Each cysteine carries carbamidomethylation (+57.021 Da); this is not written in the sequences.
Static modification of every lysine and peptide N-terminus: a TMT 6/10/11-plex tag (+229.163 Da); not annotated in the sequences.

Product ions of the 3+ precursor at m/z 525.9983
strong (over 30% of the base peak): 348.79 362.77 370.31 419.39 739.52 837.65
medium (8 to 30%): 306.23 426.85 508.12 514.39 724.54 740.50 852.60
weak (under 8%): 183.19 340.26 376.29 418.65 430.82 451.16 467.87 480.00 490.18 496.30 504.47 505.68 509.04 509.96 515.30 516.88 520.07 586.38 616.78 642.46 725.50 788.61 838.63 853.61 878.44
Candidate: AVNPIIPPTGLVR 0.90
Modifications: only the fixed ones
Precursor error: +1.2 ppm
Share of listed intensity explained: 86%
Bonds covered: 5 of 12
Observed mass: 1574.973 Da
Residues the ladder does not order: A1-N3, P8-R13
Peaks accounted for: b6^2 (419.39); y7 (739.52); y7^2 (370.31); b5^2 (362.77); b6 (837.65); b5 (724.54); y8 (852.60); y8^2 (426.85); b3 (514.39); y7 M+1 (740.50); b4^2 (306.23); y6 (642.46); y8 M+1 (853.61); b5 M+1 (725.50); b7^2 (467.87); b3 M+1 (515.30); b6 M+1 (838.63)

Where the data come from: The sample derives from Homo sapiens. Sample conditions: run type: fraction series; strain: Jurkat; material: cells; health: T-cell acute lymphoblastic leukemia cell line; time: 4 hours; tmt channels: vehicle (DMSO) x3, ALV1 1 µM, ALV2 1 µM; fraction: 19. Digested with trypsin. Tandem mass spectra were obtained on Orbitrap Fusion Lumos by means of CID fragmentation. Fragment tolerance: 0.5 m/z.